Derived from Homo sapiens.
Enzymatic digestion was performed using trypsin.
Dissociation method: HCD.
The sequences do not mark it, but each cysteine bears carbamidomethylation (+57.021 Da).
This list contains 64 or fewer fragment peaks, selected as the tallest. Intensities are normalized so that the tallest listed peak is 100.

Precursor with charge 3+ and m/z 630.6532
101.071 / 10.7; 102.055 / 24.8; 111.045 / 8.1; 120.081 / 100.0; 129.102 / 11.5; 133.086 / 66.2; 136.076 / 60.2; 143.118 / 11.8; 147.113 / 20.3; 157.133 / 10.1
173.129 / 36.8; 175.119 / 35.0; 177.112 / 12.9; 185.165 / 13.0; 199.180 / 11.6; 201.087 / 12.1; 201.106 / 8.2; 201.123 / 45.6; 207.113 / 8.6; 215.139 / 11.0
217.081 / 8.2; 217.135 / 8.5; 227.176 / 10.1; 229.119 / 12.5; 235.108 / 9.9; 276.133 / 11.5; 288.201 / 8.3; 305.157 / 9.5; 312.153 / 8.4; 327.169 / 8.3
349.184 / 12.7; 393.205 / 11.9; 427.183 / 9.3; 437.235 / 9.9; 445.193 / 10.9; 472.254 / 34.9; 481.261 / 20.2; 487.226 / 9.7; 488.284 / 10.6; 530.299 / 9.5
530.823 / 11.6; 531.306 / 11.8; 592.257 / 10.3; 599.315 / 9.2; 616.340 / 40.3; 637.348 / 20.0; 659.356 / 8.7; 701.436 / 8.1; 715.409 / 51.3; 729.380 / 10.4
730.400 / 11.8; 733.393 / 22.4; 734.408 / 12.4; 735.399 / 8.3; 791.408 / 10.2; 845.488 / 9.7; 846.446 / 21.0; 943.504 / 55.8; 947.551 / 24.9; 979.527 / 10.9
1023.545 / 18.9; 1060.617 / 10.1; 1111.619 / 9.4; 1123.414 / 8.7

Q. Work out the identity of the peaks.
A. 175.119 = y_1; 288.201 = y_2; 488.284 = y_4; 616.340 = y_5; 715.409 = y_6; 846.446 = y_7; 943.504 = y_8; 472.254 = y_8^2; 229.119 = b_2; 445.193 = b_4; 599.315 = y_5-NH3; 427.183 = b_4-H2O; 201.123 = a_2; 487.226 = int(FQNP); 101.071 = imm(Q); 102.055 = imm(E); 120.081 = imm(F)

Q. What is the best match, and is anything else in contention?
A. IDDTIFQNPMVQEAIR, probability 99%

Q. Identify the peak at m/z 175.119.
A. The peak at m/z 175.119 is y_1: the last residue (R), charge 1+.

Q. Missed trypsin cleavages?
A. No site was missed.

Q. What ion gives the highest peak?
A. m/z 120.081, ion imm(F), the immonium ion of phenylalanine.

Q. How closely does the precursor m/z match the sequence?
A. The m/z should be 630.6524 in theory, so the error is +1.3 ppm.